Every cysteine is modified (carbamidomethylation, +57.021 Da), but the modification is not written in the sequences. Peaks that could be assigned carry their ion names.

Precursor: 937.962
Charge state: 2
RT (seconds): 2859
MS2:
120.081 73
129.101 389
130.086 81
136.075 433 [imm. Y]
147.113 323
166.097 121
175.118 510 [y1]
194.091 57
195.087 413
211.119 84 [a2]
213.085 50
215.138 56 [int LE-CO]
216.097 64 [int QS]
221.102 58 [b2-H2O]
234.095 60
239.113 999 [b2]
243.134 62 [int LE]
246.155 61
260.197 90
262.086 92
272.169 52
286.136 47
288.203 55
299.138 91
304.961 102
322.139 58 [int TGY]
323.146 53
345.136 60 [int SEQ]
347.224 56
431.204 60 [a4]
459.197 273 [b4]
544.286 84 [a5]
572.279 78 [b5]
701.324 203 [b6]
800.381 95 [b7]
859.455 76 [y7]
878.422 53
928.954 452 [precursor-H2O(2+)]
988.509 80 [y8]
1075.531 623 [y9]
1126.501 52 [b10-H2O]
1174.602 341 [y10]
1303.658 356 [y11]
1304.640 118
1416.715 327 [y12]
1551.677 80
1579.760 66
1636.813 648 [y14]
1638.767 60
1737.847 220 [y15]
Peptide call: HTGYLEVSEQSQELVR
Reliability: very strong
Could also be: none
Mods: none | Chemical formula: C80H127N23O29 | Theoretical neutral mass: 1873.9170 Da | Intensity explained: 71% | Backbone bonds with an ion: 9 of 15 | Protein: tRNA methyltransferase 10 homolog C (Trmt10c, Q3UFY8) | Position in protein: 376-391

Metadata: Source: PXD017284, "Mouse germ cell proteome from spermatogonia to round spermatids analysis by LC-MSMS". organism=Mus musculus. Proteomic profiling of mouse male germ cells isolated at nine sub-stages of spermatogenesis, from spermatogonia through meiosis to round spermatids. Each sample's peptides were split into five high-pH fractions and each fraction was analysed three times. Experimental condition: material: male germ cells; fraction: fraction 1. Protein cleavage by trypsin. Instrument: Q Exactive HF; fragmentation: HCD.